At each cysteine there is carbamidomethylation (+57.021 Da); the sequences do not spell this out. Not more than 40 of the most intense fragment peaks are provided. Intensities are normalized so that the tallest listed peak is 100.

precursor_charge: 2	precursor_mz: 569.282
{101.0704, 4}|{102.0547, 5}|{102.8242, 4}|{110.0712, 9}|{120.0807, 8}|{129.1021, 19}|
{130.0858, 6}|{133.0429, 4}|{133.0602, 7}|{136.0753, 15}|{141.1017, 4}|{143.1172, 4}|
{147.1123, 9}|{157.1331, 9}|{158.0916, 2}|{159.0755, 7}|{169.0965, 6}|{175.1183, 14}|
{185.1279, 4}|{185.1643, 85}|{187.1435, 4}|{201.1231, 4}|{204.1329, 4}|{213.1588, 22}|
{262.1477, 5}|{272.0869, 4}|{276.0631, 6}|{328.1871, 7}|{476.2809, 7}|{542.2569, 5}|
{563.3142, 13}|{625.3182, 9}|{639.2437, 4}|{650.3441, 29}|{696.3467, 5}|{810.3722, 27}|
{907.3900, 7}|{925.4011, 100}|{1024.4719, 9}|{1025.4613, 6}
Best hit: LVDCSSTLSR (confidence 0.99)
Mods: only the fixed ones
Bonds covered: 8 of 9
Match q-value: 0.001
Precursor neutral mass: 1136.549 Da
Labelled peaks: 175.12: y(1) +R, 262.15: y(2) +S, 476.28: y(4) +TL, 563.31: y(5) +S, 650.34: y(6) +S, 810.37: y(7) +C, 925.40: y(8) +D, 1024.47: y(9) +V, 213.16: b(2) +LV, 328.19: b(3) +D, 158.09: y(1)-NH3, 907.39: y(8)-H2O, 185.16: a(2), 201.12: int. LS, 276.06: int. DC, 133.04: immonium C(cam)

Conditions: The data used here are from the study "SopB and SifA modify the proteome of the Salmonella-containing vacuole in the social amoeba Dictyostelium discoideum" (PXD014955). The study covers Dictyostelium discoideum and Salmonella enterica subsp. enterica serovar Typhimurium str. 14028S. Conditions of this sample: fraction: gel slice 6. The digest was prepared with trypsin. Instrument used: Q Exactive. Fragmentation used: HCD.